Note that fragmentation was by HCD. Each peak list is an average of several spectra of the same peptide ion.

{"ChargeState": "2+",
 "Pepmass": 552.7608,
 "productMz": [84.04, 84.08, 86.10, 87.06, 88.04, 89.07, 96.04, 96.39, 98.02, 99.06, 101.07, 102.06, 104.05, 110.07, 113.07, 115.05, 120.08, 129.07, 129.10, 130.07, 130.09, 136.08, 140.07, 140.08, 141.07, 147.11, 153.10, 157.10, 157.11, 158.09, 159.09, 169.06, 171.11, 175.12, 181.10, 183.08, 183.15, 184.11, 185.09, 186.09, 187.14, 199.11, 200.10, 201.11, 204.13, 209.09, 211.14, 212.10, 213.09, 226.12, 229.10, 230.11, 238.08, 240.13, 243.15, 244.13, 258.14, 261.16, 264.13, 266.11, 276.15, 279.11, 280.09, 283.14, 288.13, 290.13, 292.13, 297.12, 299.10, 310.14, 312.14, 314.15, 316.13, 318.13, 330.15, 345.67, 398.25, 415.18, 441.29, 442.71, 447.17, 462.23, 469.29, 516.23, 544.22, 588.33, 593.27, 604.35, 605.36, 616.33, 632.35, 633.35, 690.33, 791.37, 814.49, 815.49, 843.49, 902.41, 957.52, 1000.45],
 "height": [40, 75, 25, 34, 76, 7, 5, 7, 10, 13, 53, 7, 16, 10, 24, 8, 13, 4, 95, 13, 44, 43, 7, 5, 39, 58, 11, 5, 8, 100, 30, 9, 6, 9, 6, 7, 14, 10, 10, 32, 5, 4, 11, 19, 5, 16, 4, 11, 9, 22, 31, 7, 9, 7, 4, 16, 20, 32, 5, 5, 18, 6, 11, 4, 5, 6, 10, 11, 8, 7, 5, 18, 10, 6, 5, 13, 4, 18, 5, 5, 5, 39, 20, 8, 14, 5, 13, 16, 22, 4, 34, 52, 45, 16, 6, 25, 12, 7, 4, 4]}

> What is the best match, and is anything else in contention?
- NAQTPMWEK (99%)

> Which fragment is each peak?
147.11 [y(1)] | 276.15 [y(2)] | 462.23 [y(3)] | 593.27 [y(4)] | 690.33 [y(5)] | 345.67 [y(5)^2] | 791.37 [y(6)] | 186.09 [b(2)] | 314.15 [b(3)] | 129.10 [y(1)-18] | 130.09 [y(1)-17] | 258.14 [y(2)-18] | 288.13 [y(4)-18^2] | 902.41 [y(7)-17] | 169.06 [b(2)-17] | 297.12 [b(3)-17] | 87.06 [a(1)] | 158.09 [a(2)] | 312.14 [internal TPM-18] | 330.15 [internal TPM] | 415.18 [internal PMW] | 447.17 [internal MWE] | 516.23 [internal TPMW] | 544.22 [internal PMWE] | 84.04 [imm. E-18] | 84.08 [imm. K-17] | 101.07 [imm. Q] | 102.06 [imm. E] | 104.05 [imm. M] | 159.09 [imm. W]

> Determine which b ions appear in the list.
b2 and b3.

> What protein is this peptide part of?
UPF0304 protein YfbU (yfbU, P0A8W8), residues 128 to 136.

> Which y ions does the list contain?
y1, y2, y3, y4, y5 and y6.